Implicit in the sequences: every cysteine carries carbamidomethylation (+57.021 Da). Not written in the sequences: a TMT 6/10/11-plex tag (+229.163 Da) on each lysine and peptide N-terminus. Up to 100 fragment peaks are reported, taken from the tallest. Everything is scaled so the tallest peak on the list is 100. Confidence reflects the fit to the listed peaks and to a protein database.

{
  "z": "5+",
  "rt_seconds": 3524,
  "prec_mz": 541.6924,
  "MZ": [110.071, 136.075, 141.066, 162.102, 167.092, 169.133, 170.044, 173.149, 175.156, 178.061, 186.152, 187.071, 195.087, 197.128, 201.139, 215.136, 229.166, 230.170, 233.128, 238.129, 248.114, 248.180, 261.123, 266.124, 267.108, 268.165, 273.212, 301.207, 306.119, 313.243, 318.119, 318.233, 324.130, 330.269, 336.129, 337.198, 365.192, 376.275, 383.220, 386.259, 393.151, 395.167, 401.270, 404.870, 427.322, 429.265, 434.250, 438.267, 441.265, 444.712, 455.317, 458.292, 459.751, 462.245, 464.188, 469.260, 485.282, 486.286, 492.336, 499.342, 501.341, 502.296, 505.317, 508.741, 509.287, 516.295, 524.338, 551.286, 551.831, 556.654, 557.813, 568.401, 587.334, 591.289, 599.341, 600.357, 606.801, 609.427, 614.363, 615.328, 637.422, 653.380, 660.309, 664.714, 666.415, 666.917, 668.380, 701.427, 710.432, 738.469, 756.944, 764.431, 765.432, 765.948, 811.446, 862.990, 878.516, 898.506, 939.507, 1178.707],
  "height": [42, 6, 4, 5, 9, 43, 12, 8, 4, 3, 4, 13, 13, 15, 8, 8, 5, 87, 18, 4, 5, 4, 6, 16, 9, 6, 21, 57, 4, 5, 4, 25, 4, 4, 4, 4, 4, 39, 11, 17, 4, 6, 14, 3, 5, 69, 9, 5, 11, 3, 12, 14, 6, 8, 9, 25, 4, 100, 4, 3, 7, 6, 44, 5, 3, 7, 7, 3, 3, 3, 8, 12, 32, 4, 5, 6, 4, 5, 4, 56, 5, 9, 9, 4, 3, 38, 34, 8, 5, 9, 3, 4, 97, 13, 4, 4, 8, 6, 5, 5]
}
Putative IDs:
- AQGEPVAGHES(+79.97)PKIPYEK, 99%
Monoisotopic mass: 2703.4242 Da | Precursor mass error: +0.5 ppm | Share of listed intensity explained: 76% | Backbone bonds with an ion: 12 of 17 | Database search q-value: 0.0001 | Protein: Protein transport protein Sec31A (SEC31A, O94979) | Organism: Homo sapiens | Precursor neutral mass: 2703.426 Da | Order not shown by the fragments: P5-V6, A7-G8, H9-S11, P12-K13
Assigned peaks: b3 486.286, y4 765.432, tag ion 230.170, b2 429.265, b1 301.207, b4 615.328, y2 505.317, internal-PV-CO 169.133, H immonium 110.071, y1 376.275, y7^2+ 666.917, y3 668.380, a4 587.334, b3-NH3 469.260, a1 273.212, internal-PY-CO 233.128, internal-AGH 266.124, internal-PV 197.128, a3 458.292, a2 401.270, internal-GE 187.071, y9-H3PO4^2+ 765.948, internal-GH 195.087, internal-PKI 568.401, internal-PK 455.317, y4^2+ 383.220, internal-GH-CO 167.092, internal-HE 267.108, internal-PVAGH 462.245, y8-H3PO4^2+ 701.427, y5 878.516, internal-AGHE 395.167, Y immonium 136.075, y12-H3PO4^2+ 898.506, internal-PY 261.123, internal-PVA 268.165, b8 939.507, internal-PK-CO 427.322, b6 811.446, internal-VAGH 365.192, internal-GHE 324.130, y11-H3PO4^2+ 862.990, internal-GHE-H2O 306.119, internal-PVAGHE 591.289

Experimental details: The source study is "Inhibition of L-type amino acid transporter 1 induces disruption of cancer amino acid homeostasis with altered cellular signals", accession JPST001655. Material from Homo sapiens was analysed. Recorded for this sample: material: biliary tract cancer cells; strain: KKU-100; time: 15 min; extract: Fe(III)-IMAC phosphopeptide enrichment. Digestion was done with trypsin. The measurements were made on Q Exactive.